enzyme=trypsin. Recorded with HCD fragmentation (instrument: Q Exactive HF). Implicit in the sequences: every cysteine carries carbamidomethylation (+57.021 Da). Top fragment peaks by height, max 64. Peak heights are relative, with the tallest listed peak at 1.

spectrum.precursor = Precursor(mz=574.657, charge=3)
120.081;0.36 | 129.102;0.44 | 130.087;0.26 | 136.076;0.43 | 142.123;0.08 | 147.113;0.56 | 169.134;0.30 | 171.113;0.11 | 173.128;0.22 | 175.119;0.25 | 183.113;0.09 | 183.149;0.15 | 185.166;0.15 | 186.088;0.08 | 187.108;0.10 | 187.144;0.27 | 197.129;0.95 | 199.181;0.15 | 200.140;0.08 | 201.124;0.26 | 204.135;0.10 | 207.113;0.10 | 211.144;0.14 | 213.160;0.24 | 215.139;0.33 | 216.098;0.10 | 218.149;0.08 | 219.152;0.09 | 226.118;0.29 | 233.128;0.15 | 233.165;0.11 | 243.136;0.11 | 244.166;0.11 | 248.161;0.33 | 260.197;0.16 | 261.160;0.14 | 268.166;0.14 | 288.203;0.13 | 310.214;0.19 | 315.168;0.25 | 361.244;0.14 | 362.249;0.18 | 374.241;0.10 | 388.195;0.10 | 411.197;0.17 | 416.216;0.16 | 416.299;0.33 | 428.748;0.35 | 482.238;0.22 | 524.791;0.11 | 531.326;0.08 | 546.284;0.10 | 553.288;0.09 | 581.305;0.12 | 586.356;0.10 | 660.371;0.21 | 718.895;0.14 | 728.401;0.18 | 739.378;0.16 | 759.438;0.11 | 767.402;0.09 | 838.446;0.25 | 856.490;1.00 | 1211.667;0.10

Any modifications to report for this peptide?
No modifications to list.

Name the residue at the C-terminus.
Residue: lysine (K).

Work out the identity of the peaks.
129.102 -> y1-H2O; 130.087 -> y1-NH3; 147.113 -> y1; 187.144 -> a2; 197.129 -> b2-H2O; 200.140 -> y3-NH3++; 215.139 -> b2; 268.166 -> b3-H2O; 411.197 -> internal-PQGQ; 416.299 -> y3; 428.748 -> y7++; 482.238 -> internal-PQGQA; 531.326 -> y4; 581.305 -> internal-PQGQAV; 660.371 -> y5; 718.895 -> y13++; 759.438 -> y6; 767.402 -> b8; 856.490 -> y7; 1211.667 -> y11

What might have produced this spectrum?
ITAPQGQAVPVEDIRK (0.99)